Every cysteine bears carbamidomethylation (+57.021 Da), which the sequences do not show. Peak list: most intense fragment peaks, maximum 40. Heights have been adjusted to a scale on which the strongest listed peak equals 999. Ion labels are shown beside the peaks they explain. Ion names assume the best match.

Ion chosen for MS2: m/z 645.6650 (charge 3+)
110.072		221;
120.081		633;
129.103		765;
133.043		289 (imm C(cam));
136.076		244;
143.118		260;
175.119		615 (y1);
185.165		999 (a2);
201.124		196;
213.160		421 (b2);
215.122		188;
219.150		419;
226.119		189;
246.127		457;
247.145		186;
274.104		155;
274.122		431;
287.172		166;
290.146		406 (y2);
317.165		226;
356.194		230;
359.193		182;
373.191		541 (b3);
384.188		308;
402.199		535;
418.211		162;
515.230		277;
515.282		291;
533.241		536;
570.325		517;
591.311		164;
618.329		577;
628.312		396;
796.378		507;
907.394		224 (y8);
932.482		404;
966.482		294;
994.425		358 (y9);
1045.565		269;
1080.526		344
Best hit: IVCLVLDKSGSMLNDDR (0.90)
Modifications: only the fixed ones | Error: +6.7 ppm | Cleavages seen: 6 of 16 | Protein: Calcium-activated chloride channel regulator 1 (Clca1, Q9D7Z6) | Protein positions: 307-323 | Protein's organism: Mus musculus | Residues whose order the peaks leave open: I1-V2, L4-K8, G10-D15

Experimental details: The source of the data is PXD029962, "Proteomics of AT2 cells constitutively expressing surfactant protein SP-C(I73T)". Sample origin: Mus musculus. Recorded for this sample: strain: C57BL/6J; material: isolated lung alveolar type 2 cells; genotype: Sftpc I73T knock-in (I73T/CreERT). Digestion enzyme: trypsin. Precursors were fragmented using HCD; instrument: Q Exactive HF.